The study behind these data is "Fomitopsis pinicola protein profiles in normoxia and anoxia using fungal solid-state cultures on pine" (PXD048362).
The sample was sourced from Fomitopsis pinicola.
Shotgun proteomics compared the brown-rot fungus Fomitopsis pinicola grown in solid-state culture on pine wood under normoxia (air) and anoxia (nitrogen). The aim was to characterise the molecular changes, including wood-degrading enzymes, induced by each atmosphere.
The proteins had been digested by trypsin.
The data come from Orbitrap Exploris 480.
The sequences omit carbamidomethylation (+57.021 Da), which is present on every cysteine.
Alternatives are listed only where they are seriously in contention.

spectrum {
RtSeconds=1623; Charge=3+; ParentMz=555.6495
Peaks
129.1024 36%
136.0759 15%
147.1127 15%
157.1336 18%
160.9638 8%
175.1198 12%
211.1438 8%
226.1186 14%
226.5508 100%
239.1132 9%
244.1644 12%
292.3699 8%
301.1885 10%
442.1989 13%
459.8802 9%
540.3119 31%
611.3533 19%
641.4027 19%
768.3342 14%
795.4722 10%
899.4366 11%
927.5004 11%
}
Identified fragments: 147.1127 -> y1 +K; 244.1644 -> y2 +P; 301.1885 -> y3 +G; 540.3119 -> y6 +PAA; 611.3533 -> y7 +A; 927.5004 -> y11; 641.4027 -> b7; 795.4722 -> b9 +PG; 129.1024 -> y1-H2O; 226.1186 -> APG internal
Peptide: KASLGIAPGASTAPAAGPK [0.90]
Mods: none
Precursor mass error: +0.6 ppm
Intensity explained: 44%
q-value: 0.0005
From protein: Rho GDP-dissociation inhibitor (FOMPIDRAFT_1022692, S8EHP0)
Observed mass: 1663.927 Da
Specificity: one end was not made by the enzyme